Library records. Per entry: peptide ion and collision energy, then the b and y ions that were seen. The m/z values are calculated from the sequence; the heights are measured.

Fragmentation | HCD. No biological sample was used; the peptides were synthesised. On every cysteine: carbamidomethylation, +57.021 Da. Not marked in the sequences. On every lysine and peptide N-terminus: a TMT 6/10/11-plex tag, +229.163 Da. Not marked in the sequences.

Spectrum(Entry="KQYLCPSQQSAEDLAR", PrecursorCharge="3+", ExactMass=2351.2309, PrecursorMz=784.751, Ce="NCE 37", productMz=[175.119, 246.156, 294.218, 358.247, 359.240, 439.779, 474.267, 496.321, 576.336, 587.428, 601.294, 603.310, 668.378, 674.347, 715.487, 732.408, 761.379, 796.437, 839.953, 875.472, 878.550, 889.437, 939.993, 991.634, 997.506, 1017.496, 1089.567, 1104.528, 1151.665, 1201.581, 1335.750, 1361.611, 1474.695, 1637.759, 1765.817], y=[525, 81, 111, 383, 787, 999, 242, 565, 949, 161, 71, 111, 262, 172, 151, 202, 474, 202, 61, 50, 242, 282, 40, 252, 182, 192, 101, 333, 172, 888, 50, 252, 71, 30, 30], label=["y(1)", "y(2)", "b(1)^2+", "b(2)^2+", "y(3)", "b(3)^2+", "y(4)", "b(4)^2+", "b(5)^2+", "b(1)", "y(11)^2+", "y(5)", "b(7)^2+", "y(6)", "b(2)", "b(8)^2+", "y(7)", "b(9)^2+", "b(10)^2+", "b(11)^2+", "b(3)", "y(8)", "b(12)^2+", "b(4)", "b(13)^2+", "y(9)", "b(15)^2+", "y(10)", "b(5)", "y(11)", "b(7)", "y(12)", "y(13)", "y(14)", "y(15)"])

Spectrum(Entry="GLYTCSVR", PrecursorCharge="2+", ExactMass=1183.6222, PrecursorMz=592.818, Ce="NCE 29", productMz=[175.119, 274.187, 287.192, 361.219, 400.276, 521.250, 563.339, 622.298, 664.387, 785.361, 824.417, 898.445, 911.449, 1010.518], y=[999, 120, 180, 70, 280, 50, 290, 130, 220, 250, 220, 140, 460, 420], label=["y(1)", "y(2)", "b(1)", "y(3)", "b(2)", "y(4)", "b(3)", "y(5)", "b(4)", "y(6)", "b(5)", "y(7)", "b(6)", "b(7)"])

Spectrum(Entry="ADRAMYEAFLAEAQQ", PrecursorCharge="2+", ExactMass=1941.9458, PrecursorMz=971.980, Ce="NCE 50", productMz=[147.076, 275.135, 301.207, 416.234, 533.763, 569.282, 572.335, 642.816, 643.372, 699.358, 774.413, 937.476, 1006.484, 1066.519, 1137.556, 1284.624], y=[360, 20, 280, 749, 999, 330, 150, 80, 40, 10, 60, 70, 20, 280, 90, 30], label=["y(1)", "y(2)", "b(1)", "b(2)", "b(7)^2+", "b(8)^2+", "b(3)", "b(9)^2+", "b(4)", "b(10)^2+", "b(5)", "b(6)", "y(9)", "b(7)", "b(8)", "b(9)"])